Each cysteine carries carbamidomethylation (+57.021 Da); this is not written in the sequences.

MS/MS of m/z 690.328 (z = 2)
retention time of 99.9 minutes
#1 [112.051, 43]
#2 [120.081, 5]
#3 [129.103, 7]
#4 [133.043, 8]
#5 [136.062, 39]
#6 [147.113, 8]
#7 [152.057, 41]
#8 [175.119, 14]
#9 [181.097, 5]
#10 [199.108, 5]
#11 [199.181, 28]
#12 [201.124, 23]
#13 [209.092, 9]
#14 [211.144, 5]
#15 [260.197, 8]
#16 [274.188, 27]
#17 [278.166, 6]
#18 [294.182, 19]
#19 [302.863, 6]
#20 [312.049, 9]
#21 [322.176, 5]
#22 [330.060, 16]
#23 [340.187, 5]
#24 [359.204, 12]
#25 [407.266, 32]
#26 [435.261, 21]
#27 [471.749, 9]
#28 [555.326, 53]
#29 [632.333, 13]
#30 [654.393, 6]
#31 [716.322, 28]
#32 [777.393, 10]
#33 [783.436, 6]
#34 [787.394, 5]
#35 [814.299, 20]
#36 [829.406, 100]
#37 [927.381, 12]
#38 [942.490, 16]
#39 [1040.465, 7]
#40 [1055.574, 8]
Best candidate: EPLIIS[Phospho]EEDVR
Assignment confidence: 99%
PTMs: phosphorylation on S6; Chemical formula: C56H95N14O24P; Calculated monoisotopic mass: 1378.6381 Da; Cleavages seen: 5 of 10; Measured neutral mass: 1378.641 Da; Order not fixed by the main ion series: E1-L3, S6-D9
Labelled peaks:
y7-H3PO4 829.41
y6-H3PO4 716.32
y2 274.19
b4-H2O 435.26
y6 814.30
y8-H3PO4 942.49
y1 175.12
y7 927.38
y8-H3PO4++ 471.75
b2-H2O 209.09
y9-H3PO4 1055.57
y8 1040.47
b3 340.19
int PL 211.14
a2 199.11
b3-H2O 322.18

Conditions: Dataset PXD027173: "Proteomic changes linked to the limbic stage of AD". Derived from Homo sapiens. Conditions of this sample: material: brain tissue, entorhinal cortex; clinical group: Alzheimer's disease (Braak stage III-IV); extract: Fe(III)-IMAC phosphopeptide enrichment. Cleavage enzyme: trypsin. Spectra were recorded on Q Exactive HF using HCD fragmentation.